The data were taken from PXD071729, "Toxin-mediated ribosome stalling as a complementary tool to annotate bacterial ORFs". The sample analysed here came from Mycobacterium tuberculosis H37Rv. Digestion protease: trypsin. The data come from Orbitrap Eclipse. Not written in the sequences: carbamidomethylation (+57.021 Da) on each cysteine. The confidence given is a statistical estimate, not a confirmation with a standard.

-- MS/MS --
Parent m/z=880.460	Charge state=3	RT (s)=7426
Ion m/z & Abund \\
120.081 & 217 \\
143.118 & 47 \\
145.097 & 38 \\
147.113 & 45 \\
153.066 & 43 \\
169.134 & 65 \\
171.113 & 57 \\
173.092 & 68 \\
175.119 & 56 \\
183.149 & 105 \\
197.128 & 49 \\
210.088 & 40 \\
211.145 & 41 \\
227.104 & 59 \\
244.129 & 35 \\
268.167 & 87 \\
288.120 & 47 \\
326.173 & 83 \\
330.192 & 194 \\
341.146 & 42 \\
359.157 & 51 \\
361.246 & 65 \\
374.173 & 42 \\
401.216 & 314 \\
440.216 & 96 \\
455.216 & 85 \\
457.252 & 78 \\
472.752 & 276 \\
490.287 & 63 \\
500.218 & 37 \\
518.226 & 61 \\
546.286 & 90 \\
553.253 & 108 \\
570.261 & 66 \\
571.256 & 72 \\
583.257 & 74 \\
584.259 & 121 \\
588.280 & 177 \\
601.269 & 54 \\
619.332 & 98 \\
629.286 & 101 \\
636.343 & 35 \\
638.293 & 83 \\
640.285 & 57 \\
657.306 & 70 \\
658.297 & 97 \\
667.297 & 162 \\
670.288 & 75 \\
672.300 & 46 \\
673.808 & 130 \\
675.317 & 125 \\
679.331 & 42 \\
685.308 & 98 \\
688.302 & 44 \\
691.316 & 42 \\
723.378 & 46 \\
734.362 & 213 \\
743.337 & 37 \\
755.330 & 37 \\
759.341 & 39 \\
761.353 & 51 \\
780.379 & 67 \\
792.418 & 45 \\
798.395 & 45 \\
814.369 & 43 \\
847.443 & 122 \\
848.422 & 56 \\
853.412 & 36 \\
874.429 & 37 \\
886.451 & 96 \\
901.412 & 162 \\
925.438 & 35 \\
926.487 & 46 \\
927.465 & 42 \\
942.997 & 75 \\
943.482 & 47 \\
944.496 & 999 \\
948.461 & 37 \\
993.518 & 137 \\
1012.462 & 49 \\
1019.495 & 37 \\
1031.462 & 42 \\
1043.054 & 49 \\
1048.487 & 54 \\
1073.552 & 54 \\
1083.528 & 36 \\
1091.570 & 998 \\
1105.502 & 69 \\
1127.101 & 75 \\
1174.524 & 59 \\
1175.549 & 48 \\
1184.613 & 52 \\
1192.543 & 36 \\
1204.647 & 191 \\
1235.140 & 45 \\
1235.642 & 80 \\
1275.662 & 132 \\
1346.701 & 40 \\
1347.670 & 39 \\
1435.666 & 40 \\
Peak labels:
* 175.119 = y1+ +R
* 401.216 = y3+ +PE
* 792.418 = y14++
* 886.451 = y16++ +ST
* 942.997 = y17++ +L
* 993.518 = y18++ +T
* 1043.054 = y19++ +V
* 1091.570 = y20++ +P
* 1127.101 = y21++ +A
* 1184.613 = y22++ +D
* 1235.140 = y23++ +T
* 171.113 = b2+ +VA
* 440.216 = b5-H2O+
* 636.343 = b7-H2O+
* 143.118 = a2+
* 268.167 = APV internal
* 288.120 = ATD internal
* 359.157 = ATDA internal
* 120.081 = imm F
* 1235.642 = y23++ M+1
Interpretation: VATDAPVTLSTPTDRFPLVAADPER (90%)
Monoisotopic mass: 2638.3602 Da
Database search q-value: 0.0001
Protein's organism: Mycobacterium tuberculosis
Another precursor seems to contribute: ATLGNMSPEFGSTAAIFPIDEETIK, charge 3, m/z 880.44; its peaks: y1+ 147.113, b2+ 173.092, y3+ 361.246, y4+ 490.287, b6+ 588.280, y5+ 619.332, b7+ 675.317, y6+ 734.362, y7+ 847.443, b9+ 901.412, y8+ 944.496, b11+ 1105.502, y10+ 1204.647